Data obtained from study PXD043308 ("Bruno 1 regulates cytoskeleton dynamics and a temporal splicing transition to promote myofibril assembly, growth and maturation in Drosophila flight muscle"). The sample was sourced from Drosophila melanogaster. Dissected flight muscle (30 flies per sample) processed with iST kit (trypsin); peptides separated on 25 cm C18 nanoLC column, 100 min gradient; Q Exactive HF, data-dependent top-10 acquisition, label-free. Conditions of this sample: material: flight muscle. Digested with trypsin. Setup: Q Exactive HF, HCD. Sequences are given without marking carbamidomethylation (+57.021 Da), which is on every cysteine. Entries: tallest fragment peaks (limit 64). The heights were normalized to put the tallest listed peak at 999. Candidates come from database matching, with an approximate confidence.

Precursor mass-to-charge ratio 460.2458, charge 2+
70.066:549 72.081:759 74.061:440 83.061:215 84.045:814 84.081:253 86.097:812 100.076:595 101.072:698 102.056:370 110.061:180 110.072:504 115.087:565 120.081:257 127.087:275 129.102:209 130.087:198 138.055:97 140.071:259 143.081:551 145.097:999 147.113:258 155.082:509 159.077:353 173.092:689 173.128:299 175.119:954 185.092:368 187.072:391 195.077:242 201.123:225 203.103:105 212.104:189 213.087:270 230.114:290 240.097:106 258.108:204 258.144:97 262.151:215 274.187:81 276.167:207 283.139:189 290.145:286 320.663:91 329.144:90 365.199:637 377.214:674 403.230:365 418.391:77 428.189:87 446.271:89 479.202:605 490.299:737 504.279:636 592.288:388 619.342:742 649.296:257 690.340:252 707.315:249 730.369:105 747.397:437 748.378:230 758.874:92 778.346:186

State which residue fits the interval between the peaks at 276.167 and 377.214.
A gap of 101.047 fits threonine (T), residue mass 101.048.

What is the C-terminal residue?
R = arginine.

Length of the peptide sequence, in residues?
A total of 8 residues.

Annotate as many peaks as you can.
- y1+, 175.119
- y2+, 276.167
- y3+, 377.214
- y4+, 490.299
- y5+, 619.342
- y6+, 747.397
- b2+, 173.092
- y6-NH3+, 730.369
- y6-H2O++, 365.199
- b2-H2O+, 155.082
- b3-H2O+, 283.139
- a2+, 145.097
- imm(T), 74.061
- imm(E-H2O), 84.045
- imm(L/I), 86.097
- imm(Q), 101.072
- imm(E), 102.056

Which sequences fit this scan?
#1 ATQELTTR 0.99
Likely interfering peptide: AAADIGCSR (2+), giving b2+ 143.081, y2+ 262.151, b4+ 329.144, y4+ 479.202, y5+ 592.288, y6+ 707.315, y7+ 778.346